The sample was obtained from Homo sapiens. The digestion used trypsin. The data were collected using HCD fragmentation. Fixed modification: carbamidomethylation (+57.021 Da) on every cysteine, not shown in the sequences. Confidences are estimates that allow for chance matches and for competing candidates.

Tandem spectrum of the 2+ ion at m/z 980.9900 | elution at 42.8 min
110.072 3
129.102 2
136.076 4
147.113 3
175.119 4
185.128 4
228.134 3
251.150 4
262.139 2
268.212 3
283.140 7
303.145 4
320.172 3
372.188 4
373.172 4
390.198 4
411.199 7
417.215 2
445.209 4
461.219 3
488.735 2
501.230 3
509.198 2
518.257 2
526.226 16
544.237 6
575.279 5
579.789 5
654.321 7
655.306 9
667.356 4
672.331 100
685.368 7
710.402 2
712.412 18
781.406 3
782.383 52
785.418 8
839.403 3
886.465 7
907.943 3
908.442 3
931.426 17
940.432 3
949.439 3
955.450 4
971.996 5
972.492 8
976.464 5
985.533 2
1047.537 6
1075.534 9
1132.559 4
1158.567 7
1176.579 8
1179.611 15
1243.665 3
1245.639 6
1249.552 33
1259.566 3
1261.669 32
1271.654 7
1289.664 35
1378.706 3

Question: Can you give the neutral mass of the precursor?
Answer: By the relation M = (m/z − 1.00728) × 2, M is 1959.965 Da.

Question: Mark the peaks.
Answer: 110.072 (imm. H); 129.102 (y1-H2O); 136.076 (imm. Y); 147.113 (y1); 262.139 (y2); 283.140 (int(PGQ)); 303.145 (b2-NH3); 320.172 (b2); 372.188 (y3-H2O); 373.172 (y3-NH3); 390.198 (y3); 411.199 (int(PGQQ)); 488.735 (b8++); 501.230 (y4-NH3); 518.257 (y4); 526.226 (int(PGQQD)); 575.279 (y5); 579.789 (b10-H2O++); 654.321 (y6-H2O); 655.306 (y6-NH3); 667.356 (b5); 672.331 (y6); 782.383 (b6); 785.418 (y7); 839.403 (b7); 886.465 (y8); 907.943 (b16++); 908.442 (b16++ isotope); 971.996 (p-H2O++); 972.492 (p-NH3++); 976.464 (b8); 985.533 (y9); 1047.537 (a9); 1075.534 (b9); 1158.567 (b10-H2O); 1176.579 (b10); 1179.611 (y11); 1261.669 (a11); 1271.654 (b11-H2O); 1289.664 (b11)

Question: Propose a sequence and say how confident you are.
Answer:
1. YRFLSN(deam)GHVTIPGQQDK, probability 0.90

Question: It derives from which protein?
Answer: Myosin-9 (MYH9, P35579), residues 300 to 316.

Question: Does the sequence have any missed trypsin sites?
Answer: Missed cleavage count: 1; located after R2.

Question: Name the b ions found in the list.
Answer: b2, b5, b6, b7, b8, b9, b10, b11 and b16.

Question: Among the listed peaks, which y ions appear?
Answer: y1, y2, y3, y4, y5, y6, y7, y8, y9 and y11.